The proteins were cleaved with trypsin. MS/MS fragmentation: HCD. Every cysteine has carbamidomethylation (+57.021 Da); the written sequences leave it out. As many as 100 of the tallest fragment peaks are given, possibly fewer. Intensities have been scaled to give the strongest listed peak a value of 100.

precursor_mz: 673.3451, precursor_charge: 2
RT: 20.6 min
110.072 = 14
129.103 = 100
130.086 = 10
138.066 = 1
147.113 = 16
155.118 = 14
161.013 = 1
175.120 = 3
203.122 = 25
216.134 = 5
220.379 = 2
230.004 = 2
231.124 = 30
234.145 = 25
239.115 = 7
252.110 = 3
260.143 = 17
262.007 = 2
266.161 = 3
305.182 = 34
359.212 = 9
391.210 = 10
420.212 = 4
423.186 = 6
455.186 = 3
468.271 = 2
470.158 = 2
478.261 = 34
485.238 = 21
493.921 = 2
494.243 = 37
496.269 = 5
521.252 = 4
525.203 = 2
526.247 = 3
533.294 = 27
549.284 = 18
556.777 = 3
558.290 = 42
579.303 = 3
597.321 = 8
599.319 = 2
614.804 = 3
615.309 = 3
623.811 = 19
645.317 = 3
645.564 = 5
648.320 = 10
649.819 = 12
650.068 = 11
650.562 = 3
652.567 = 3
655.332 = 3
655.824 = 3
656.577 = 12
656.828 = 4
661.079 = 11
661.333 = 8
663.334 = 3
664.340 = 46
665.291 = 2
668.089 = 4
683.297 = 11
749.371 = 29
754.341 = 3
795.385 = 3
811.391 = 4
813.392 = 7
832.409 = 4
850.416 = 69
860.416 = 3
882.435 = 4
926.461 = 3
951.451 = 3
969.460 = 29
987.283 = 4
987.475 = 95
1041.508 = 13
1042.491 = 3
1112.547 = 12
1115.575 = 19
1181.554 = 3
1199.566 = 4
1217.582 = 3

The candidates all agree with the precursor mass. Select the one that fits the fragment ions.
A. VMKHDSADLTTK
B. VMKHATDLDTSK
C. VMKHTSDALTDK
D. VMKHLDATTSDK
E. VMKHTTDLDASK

Candidate E, VMKHTTDLDASK.

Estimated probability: 99%
Fragment ions:
129.103	y1-18
987.475	y9
850.416	y8
664.340	precursor-18^2
558.290	y10^2
494.243	y9^2
478.261	b4-18
305.182	y3
749.371	y7
969.460	y9-18
533.294	y5
203.122	a2
234.145	y2
485.238	y9-18^2
623.811	y11^2
1115.575	y10
549.284	y10-18^2
260.143	internal MK
147.113	y1
110.072	immonium H
1041.508	b9
1112.547	b10
648.320	y6
130.086	y1-17
359.212	b3
597.321	b5
239.115	internal HT
813.392	b7
496.269	b4
216.134	y2-18
1199.566	b11
521.252	b9^2
832.409	y8-18
420.212	y4
795.385	b7-18
266.161	internal KH
455.186	internal HTTD
1181.554	b11-18
556.777	b10^2
615.309	y11-18^2 isotope
614.804	y11-18^2
579.303	b5-18
926.461	b8